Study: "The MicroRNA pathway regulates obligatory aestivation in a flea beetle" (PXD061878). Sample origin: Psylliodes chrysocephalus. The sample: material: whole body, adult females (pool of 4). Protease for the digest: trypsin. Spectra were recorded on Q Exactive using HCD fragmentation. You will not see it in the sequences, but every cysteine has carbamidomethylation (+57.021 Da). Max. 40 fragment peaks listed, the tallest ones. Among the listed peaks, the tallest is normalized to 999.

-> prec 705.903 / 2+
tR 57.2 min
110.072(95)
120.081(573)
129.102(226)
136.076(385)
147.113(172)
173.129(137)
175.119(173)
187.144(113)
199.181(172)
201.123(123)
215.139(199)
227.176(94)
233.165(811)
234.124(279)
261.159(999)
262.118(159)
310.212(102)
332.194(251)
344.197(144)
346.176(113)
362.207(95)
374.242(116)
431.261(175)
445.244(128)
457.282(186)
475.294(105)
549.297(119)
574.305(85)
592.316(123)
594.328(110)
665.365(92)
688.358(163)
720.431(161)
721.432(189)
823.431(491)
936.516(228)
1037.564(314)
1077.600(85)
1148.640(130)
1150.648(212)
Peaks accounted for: imm F 120.081, y1-H2O 129.102, imm Y 136.076, y1 147.113, int. LT-CO 187.144, int. LT 215.139, a2 233.165, b2 261.159, y3 332.194, int. FLT-H2O 344.197, int. FLT 362.207, b3 374.242, y4 431.261, b4-H2O 457.282, b4 475.294, y5 594.328, y6 665.365, y8 823.431, y9 936.516, y10 1037.564, b11 1150.648
Ranking:
1) IFLTLGTAYVANK, probability 0.99
Modified residues: none
Molecular formula: C67H107N15O18
Calculated mass: 1409.7919 Da
Share of listed intensity explained: 70%
Backbone bonds with an ion: 10 of 12
Taxon: Psylliodes chrysocephalus